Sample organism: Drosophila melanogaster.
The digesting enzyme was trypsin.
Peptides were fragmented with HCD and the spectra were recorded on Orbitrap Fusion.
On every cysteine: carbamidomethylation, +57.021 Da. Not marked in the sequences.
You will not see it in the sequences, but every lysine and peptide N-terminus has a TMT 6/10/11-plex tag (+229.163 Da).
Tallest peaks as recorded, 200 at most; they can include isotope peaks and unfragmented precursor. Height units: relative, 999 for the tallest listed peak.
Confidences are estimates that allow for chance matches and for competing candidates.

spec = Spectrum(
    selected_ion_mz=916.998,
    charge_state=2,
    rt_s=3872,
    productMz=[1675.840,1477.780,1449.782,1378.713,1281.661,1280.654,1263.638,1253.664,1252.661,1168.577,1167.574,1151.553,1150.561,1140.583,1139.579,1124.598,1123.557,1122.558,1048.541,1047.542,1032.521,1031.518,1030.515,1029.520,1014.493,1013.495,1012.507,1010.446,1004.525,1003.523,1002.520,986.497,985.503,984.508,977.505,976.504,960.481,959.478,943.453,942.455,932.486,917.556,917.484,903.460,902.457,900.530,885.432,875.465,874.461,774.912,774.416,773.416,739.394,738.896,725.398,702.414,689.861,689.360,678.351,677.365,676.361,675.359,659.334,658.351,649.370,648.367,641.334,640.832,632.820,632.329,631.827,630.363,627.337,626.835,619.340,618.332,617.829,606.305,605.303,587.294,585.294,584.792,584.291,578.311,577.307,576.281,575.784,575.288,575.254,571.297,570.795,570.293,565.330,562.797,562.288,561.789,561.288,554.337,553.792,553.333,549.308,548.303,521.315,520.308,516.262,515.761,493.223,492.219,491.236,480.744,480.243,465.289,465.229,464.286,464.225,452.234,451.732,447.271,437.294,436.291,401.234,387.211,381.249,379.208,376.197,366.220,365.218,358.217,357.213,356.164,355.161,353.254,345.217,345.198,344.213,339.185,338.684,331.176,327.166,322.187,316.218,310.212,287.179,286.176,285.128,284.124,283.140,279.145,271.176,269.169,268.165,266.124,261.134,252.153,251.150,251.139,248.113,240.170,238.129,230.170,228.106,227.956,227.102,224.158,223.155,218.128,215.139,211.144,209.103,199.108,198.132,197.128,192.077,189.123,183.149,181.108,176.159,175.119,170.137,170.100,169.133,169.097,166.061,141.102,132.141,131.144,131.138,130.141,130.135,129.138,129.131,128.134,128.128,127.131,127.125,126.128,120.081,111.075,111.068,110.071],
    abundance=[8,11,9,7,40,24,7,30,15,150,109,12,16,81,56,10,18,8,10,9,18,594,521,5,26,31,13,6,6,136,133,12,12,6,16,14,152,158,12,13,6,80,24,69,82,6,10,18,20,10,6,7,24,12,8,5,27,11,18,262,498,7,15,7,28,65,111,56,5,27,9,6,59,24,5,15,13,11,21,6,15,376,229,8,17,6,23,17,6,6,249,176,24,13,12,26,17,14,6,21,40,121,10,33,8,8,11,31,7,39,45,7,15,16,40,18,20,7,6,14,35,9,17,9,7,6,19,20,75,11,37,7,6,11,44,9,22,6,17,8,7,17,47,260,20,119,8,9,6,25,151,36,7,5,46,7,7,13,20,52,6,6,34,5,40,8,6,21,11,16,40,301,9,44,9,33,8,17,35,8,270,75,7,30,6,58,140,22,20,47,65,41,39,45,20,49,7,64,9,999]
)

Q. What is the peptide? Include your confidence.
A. NGFQPEGAHLPVAPVA, probability 99%

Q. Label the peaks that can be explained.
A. 110.07 -> imm. H | 111.08 -> imm. H+i | 120.08 -> imm. F | 126.13 -> reporter | 127.13 -> reporter | 127.13 -> reporter | 128.13 -> reporter | 128.13 -> reporter | 129.13 -> reporter | 129.14 -> reporter | 130.14 -> reporter | 130.14 -> reporter | 131.14 -> reporter | 131.14 -> reporter | 132.14 -> reporter+i | 141.10 -> internal AP-CO | 169.10 -> internal AP | 169.13 -> internal PV-CO | 170.10 -> internal AP+i | 170.14 -> internal PV-CO+i | 181.11 -> internal AH-CO | 183.15 -> internal LP-CO | 189.12 -> y2 | 197.13 -> internal PV | 198.13 -> internal PV+i | 199.11 -> internal PE-CO | 209.10 -> internal AH | 211.14 -> internal LP | 223.16 -> internal HL-CO | 224.16 -> internal HL-CO+i | 227.10 -> internal PE | 228.11 -> internal PE+i | 230.17 -> intact tag | 251.15 -> internal HL | 252.15 -> internal HL+i | 266.12 -> internal GAH | 268.17 -> y3-H2O | 269.17 -> y3-H2O+i | 284.12 -> internal PEG | 285.13 -> internal PEG+i | 286.18 -> y3 | 287.18 -> y3+i | 310.21 -> internal LPV | 316.22 -> a1 | 322.19 -> internal AHL | 344.21 -> b1 | 345.22 -> b1+i | 355.16 -> internal QPE | 356.16 -> internal QPE+i | 357.21 -> y4 | 358.22 -> y4+i | 365.22 -> internal PVAP | 366.22 -> internal PVAP+i | 379.21 -> internal GAHL | 381.25 -> internal LPVA | 401.23 -> b2 | 447.27 -> internal HLPV | 464.29 -> internal PVAPV | 465.29 -> internal PVAPV+i | 492.22 -> internal PEGAH | 493.22 -> internal PEGAH+i | 520.31 -> a3 | 521.32 -> a3+i | 548.30 -> b3 | 549.31 -> b3+i | 553.33 -> y6 | 554.34 -> y6+i | 575.29 -> b9-H2O²⁺ | 584.29 -> b9²⁺ | 605.30 -> internal PEGAHL | 606.31 -> internal PEGAHL+i | 631.83 -> b10-H2O²⁺ | 640.83 -> b10²⁺ | 648.37 -> a4 | 649.37 -> a4+i | 658.35 -> b4-H2O | 659.33 -> b4-NH3 | 676.36 -> b4 | 677.37 -> b4+i | 689.36 -> b11²⁺ | 738.90 -> b12²⁺ | 773.42 -> b5 | 774.42 -> b5+i | 874.46 -> a6 | 875.47 -> a6+i | 885.43 -> b6-NH3 | 902.46 -> b6 | 903.46 -> b6+i | 942.46 -> b7-NH3 | 943.45 -> b7-NH3+i | 959.48 -> b7 | 960.48 -> b7+i | 1002.52 -> a8 | 1003.52 -> a8+i | 1004.53 -> a8+2i | 1012.51 -> b8-H2O | 1013.50 -> b8-NH3 | 1014.49 -> b8-NH3+i | 1030.52 -> b8 | 1031.52 -> b8+i | 1032.52 -> b8+2i | 1139.58 -> a9 | 1167.57 -> b9 | 1168.58 -> b9+i | 1252.66 -> a10 | 1263.64 -> b10-NH3 | 1280.65 -> b10

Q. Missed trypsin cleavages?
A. Zero.

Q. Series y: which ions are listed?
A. y2, y3, y4 and y6.

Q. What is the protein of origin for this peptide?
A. FI01403p (Lcp65Ag3, Q9I7Q6), residues 90 to 105.

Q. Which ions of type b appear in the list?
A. b1, b2, b3, b4, b5, b6, b7, b8, b9, b10, b11 and b12.